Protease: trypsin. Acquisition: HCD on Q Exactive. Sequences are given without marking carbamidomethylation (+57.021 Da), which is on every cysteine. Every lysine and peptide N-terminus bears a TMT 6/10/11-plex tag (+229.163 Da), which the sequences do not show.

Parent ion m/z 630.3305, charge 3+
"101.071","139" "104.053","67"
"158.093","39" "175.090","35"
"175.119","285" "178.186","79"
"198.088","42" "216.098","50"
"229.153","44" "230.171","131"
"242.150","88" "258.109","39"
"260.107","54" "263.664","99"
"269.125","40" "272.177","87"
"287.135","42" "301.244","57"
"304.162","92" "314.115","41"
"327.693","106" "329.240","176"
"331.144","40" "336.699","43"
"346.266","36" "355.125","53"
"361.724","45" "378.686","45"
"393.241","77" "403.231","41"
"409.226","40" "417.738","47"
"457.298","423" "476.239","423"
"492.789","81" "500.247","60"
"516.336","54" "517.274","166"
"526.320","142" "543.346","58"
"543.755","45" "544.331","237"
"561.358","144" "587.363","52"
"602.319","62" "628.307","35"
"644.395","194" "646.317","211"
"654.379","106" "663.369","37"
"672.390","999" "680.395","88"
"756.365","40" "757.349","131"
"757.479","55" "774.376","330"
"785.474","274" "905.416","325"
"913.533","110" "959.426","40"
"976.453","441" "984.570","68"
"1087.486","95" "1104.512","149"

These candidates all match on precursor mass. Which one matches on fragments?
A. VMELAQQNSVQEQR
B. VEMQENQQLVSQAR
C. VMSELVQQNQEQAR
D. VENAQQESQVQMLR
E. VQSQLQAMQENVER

Choice E (VQSQLQAMQENVER).

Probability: 0.99
Peak assignments:
| m/z | ion |
|---|---|
| 175.119 | y1 |
| 304.162 | y2 |
| 403.231 | y3 |
| 517.274 | y4 |
| 646.317 | y5 |
| 774.376 | y6 |
| 905.416 | y7 |
| 976.453 | y8 |
| 1104.512 | y9 |
| 329.240 | b1 |
| 457.298 | b2 |
| 544.331 | b3 |
| 672.390 | b4 |
| 785.474 | b5 |
| 913.533 | b6 |
| 984.570 | b7 |
| 158.093 | y1-NH3 |
| 287.135 | y2-NH3 |
| 500.247 | y4-NH3 |
| 628.307 | y5-H2O |
| 756.365 | y6-H2O |
| 757.349 | y6-NH3 |
| 378.686 | y6-H2O²⁺ |
| 959.426 | y8-NH3 |
| 1087.486 | y9-NH3 |
| 543.755 | y9-H2O²⁺ |
| 526.320 | b3-H2O |
| 654.379 | b4-H2O |
| 301.244 | a1 |
| 516.336 | a3 |
| 644.395 | a4 |
| 757.479 | a5 |
| 198.088 | QS-H2O internal |
| 216.098 | QS internal |
| 242.150 | QL internal |
| 258.109 | QE internal |
| 260.107 | MQ internal |
| 331.144 | QAM internal |
| 101.071 | Q immonium |
| 104.053 | M immonium |
| 230.171 | whole tag |